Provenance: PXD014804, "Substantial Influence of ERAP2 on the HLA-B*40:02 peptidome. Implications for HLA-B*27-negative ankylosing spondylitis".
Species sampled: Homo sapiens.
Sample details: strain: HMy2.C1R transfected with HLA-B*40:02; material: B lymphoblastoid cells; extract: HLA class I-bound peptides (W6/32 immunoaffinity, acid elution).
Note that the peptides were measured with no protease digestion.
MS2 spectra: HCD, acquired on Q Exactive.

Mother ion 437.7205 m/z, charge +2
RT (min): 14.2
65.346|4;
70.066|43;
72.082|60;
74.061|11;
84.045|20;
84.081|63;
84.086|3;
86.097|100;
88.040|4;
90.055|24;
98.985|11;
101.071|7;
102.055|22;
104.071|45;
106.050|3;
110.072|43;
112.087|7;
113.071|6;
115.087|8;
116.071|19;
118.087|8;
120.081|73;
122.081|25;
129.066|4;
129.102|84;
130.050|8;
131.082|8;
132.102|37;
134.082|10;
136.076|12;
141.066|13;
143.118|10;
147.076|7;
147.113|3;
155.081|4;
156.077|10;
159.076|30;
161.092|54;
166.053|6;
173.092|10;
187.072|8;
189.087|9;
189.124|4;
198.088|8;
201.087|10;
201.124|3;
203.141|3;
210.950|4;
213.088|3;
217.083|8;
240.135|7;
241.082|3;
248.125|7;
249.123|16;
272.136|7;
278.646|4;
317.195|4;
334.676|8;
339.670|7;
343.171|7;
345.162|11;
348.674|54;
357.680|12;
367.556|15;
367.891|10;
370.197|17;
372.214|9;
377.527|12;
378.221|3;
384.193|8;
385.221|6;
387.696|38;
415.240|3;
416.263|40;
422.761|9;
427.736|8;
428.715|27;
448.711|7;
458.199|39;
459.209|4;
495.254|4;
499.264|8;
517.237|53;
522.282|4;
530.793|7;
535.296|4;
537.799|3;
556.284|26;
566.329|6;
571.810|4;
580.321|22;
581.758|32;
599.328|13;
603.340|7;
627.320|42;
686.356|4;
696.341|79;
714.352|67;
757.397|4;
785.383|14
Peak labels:
immonium V	72.082
immonium E-H2O	84.045
y1	90.055
immonium E	102.055
immonium R-NH3	112.087
y2	161.092
y3	248.125
b6++	278.646
b8-H2O++	348.674
b8++	357.680
b9-H2O++	384.193
b3	385.221
precursor-H2O++	428.715
b5	499.264
b6	556.284
a7	599.328
b7	627.320
a8	686.356
b8-H2O	696.341
b8	714.352
a9	757.397
b9	785.383
Sequences that fit:
1) REVGGGASAA	0.85
Mods: none
Monoisotopic mass: 873.4304 Da
Explained intensity: 32%
Backbone bonds with an ion: 6 of 9
Precursor neutral mass: 873.426 Da